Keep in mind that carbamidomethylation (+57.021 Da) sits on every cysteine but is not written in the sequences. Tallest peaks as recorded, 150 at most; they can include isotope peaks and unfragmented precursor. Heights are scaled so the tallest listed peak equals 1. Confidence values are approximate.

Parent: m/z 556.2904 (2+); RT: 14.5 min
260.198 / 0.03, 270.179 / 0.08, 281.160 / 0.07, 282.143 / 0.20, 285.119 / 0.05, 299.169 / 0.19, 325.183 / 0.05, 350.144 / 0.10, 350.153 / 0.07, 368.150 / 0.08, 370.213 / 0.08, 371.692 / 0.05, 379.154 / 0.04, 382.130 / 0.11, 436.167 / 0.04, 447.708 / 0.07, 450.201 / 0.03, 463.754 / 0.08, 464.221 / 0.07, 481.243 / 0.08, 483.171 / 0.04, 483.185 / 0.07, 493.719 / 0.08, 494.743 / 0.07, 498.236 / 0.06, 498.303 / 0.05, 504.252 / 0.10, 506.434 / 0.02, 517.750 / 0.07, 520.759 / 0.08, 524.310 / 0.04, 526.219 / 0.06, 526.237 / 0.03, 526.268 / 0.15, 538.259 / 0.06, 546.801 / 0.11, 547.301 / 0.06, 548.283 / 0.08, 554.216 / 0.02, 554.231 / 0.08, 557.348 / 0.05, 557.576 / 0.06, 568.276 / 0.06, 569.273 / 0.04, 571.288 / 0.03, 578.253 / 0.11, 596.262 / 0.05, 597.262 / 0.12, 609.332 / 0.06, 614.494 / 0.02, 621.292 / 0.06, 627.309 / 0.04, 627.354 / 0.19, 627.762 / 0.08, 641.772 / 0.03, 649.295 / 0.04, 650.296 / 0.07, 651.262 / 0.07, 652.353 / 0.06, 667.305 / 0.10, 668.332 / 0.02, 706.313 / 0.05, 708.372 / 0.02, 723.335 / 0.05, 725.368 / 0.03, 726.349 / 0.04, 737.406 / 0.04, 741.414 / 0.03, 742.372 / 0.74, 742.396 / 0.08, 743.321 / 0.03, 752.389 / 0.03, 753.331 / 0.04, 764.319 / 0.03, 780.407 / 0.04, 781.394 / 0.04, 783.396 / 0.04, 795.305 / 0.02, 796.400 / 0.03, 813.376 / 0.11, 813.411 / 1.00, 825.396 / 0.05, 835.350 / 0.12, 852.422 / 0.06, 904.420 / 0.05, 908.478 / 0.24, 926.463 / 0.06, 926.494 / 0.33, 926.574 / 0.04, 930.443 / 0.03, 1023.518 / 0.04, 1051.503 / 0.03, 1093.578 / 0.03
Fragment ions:
y2 +IK	260.198
y4 +HT	498.303
y5 +E	627.354
y6 +D	742.372
y6(2+)	371.692
y7 +A	813.411
y8 +L	926.494
y8(2+)	463.754
b3 +ANL	299.169
b4 +A	370.213
y5-H2O	609.332
y7-NH3	796.400
y8-H2O	908.478
y9-NH3	1023.518
b3-H2O	281.160
b3-NH3	282.143
b6-H2O	596.262
b6-NH3	597.262
b8-NH3	835.350
EHTI internal	481.243
DEHT internal	483.185
Plausible peptides:
#1 ANLADEHTIK	0.99
Modified residues: none
Chemical formula: C47H78N14O17
Cleavages seen: 6 of 9
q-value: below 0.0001
Protein match: AraC-family transcription regulator FtrA (ftrA, A0A0H3CCD4)
Position in protein: 226-235
Taxon: Caulobacter vibrioides
Observed mass: 1110.566 Da
Residues whose order the peaks leave open: A1-N2, H7-T8, I9-K10

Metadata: The sample derives from Caulobacter vibrioides NA1000. The sample: strain: NA1000; medium: PYE. Digested with trypsin. For these measurements the instrument was timsTOF Pro.